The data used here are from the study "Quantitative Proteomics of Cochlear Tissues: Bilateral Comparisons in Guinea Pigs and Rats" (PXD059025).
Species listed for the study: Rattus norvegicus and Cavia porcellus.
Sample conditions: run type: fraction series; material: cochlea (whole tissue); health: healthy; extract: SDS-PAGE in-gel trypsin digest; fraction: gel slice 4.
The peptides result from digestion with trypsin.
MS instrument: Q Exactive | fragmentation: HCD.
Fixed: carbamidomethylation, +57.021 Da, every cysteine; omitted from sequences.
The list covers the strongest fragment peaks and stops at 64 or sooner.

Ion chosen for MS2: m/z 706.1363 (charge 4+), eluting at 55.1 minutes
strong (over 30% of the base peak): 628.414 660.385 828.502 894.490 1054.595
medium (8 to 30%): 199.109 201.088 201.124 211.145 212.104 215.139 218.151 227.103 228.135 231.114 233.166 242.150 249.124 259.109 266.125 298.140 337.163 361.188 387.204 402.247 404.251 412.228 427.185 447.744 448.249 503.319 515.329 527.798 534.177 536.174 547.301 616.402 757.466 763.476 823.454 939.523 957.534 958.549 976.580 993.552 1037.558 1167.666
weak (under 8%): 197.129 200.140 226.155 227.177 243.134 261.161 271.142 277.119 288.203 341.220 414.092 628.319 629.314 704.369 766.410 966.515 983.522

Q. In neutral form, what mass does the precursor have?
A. Applying (m/z − 1.00728) × 4 yields 2820.516 Da.

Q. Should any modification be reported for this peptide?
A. No reportable modification.

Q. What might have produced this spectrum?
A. GHAAPILYAVWAEAGFLPEAELLNLR
Assignment confidence: 99%

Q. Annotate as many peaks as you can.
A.
m/z 199.11: internal-PE-CO
m/z 200.14: internal-LN-CO
m/z 201.09: internal-AE
m/z 211.15: internal-PI
m/z 215.14: internal-EL-CO
m/z 227.10: internal-PE
m/z 227.18: internal-IL
m/z 228.14: internal-LN
m/z 233.17: internal-FL-CO
m/z 243.13: internal-EL
m/z 261.16: internal-FL
m/z 266.13: b3
m/z 288.20: y2
m/z 298.14: internal-PEA
m/z 337.16: b4
m/z 341.22: internal-LLN
m/z 402.25: y3
m/z 412.23: b8(2+)
m/z 427.19: internal-PEAE
m/z 447.74: b9(2+)
m/z 448.25: b9(2+) M+1
m/z 515.33: y4
m/z 527.80: y9(2+)
m/z 547.30: b6
m/z 628.41: y5
m/z 660.39: b7
m/z 757.47: y6
m/z 823.45: b8
m/z 828.50: y7
m/z 894.49: b9
m/z 939.52: y8-H2O
m/z 957.53: y8
m/z 993.55: b10
m/z 1037.56: y9-NH3
m/z 1054.60: y9
m/z 1167.67: y10